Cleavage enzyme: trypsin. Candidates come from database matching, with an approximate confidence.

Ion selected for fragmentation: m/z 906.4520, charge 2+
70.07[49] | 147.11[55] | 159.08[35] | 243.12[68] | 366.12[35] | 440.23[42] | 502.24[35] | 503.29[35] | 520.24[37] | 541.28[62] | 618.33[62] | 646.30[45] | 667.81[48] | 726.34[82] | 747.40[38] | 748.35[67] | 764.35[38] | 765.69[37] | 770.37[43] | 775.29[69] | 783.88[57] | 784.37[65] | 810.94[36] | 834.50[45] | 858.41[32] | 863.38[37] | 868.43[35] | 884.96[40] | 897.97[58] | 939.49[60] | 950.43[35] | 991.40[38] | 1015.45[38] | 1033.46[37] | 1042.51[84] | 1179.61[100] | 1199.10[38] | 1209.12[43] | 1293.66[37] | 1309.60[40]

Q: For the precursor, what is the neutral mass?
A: Multiplying (m/z − 1.00728) by 2 gives a neutral mass of 1810.889 Da.

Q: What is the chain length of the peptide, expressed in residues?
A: The peptide has 16 residues.

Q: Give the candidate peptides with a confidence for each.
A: FGDTVIHSSHIDWAVK
Match probability: 99%

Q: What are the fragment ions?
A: [(147.11, "y1"), (502.24, "b5-H2O"), (503.29, "y4"), (520.24, "b5"), (618.33, "y5"), (646.30, "b12-H2O++"), (748.35, "b13++"), (770.37, "b7"), (783.88, "b14++"), (784.37, "b14++ isotope"), (868.43, "y7"), (897.97, "p-NH3++"), (1042.51, "y9"), (1179.61, "y10"), (1309.60, "b12")]

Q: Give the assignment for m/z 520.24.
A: m/z 520.24, ion b5, the first 5 residues (FGDTV), charge 1+.